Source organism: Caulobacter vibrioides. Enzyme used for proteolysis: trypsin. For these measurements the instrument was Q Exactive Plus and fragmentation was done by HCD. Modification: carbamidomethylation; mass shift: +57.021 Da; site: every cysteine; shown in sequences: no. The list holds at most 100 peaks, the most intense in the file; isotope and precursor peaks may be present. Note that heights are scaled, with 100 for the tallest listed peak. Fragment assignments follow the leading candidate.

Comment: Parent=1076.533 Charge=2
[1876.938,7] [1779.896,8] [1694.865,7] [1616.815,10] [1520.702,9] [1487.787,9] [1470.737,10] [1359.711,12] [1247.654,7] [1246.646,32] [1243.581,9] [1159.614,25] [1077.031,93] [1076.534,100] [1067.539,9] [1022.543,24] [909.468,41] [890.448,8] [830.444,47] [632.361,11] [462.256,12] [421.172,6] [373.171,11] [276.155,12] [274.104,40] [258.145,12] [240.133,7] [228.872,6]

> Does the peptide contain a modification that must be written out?
No modification to report.

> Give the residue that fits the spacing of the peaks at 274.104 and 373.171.
The residue matching the gap of 99.067 is valine (V), residue mass 99.068.

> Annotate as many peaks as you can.
mz,ion
276.155,y2
462.256,y4
632.361,y6
909.468,y9
1022.543,y10
1159.614,y11
1246.646,y12
1359.711,y13
1487.787,y14
1616.815,y15
1779.896,y16
890.448,y16++
274.104,b3
373.171,b4
1243.581,b11
1520.702,b14
258.145,y2-H2O
1470.737,y14-NH3
1067.539,p-H2O++
1076.534,p++
421.172,internal-YEQ
1077.031,p++ isotope
1247.654,y12 isotope

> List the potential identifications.
SGEVYEQLSHLGGYGLSVEK
Certainty: near certain